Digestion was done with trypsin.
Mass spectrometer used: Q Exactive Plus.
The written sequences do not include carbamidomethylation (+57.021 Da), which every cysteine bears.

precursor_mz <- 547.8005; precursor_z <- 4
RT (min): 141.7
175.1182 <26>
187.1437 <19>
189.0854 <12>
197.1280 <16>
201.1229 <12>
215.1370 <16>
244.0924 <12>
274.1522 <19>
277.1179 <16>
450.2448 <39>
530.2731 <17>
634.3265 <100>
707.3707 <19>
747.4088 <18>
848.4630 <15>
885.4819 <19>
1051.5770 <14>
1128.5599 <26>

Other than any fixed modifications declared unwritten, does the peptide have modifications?
No.

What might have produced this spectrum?
TSCLKPVVQDVLTISPFQR 0.99

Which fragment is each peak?
y1 at 175.12, int(LT-CO) at 187.14, b2 at 189.09, int(PV) at 197.13, int(IS) at 201.12, int(LT) at 215.14, int(QD) at 244.09, y4²⁺ at 274.15, y3 at 450.24, y4-NH3 at 530.27, y5 at 634.33, y6 at 747.41, y7 at 848.46, b8 at 885.48, b10 at 1128.56

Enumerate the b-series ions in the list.
b2, b8 and b10.

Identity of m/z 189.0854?
What appears at m/z 189.0854 is b2, namely the first 2 residues (TS), charge 1+.